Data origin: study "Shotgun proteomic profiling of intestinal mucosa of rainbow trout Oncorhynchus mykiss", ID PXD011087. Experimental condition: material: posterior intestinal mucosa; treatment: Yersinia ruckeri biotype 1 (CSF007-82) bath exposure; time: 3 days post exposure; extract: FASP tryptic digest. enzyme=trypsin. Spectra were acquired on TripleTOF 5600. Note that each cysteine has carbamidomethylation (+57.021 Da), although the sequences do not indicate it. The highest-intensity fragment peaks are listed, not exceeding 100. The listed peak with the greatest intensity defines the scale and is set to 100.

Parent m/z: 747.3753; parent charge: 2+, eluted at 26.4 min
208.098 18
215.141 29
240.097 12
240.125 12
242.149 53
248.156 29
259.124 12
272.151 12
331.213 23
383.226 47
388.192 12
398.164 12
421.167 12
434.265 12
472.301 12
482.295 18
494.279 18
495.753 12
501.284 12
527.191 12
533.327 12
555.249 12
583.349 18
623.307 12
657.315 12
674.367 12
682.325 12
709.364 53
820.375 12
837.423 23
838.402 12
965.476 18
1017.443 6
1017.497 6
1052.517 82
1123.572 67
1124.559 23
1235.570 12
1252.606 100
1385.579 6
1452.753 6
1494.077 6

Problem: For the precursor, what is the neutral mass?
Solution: 1492.736 Da, i.e. (m/z − 1.00728) × 2.

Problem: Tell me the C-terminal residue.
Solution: Arginine [R].

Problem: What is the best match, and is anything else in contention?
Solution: IQEASQQSQYVGR (confidence 99%)

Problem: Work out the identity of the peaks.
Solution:
331.21	y3+ +VGR
494.28	y4+ +Y
709.36	y6+ +SQ
837.42	y7+ +Q
965.48	y8+ +Q
1052.52	y9+ +S
1252.61	y11+ +EA
242.15	b2+ +IQ
657.32	b6+
1235.57	y11-NH3+
682.33	y12-NH3++

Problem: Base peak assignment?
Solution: m/z 1252.606 is due to y11+, that is, the last 11 residues (EASQQSQYVGR), charge 1+.

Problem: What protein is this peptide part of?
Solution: Butyrophilin subfamily 1 member A1-like (LOC110500791, A0A8K9XVN3), residues 162 to 174 (shared; other genes: 1).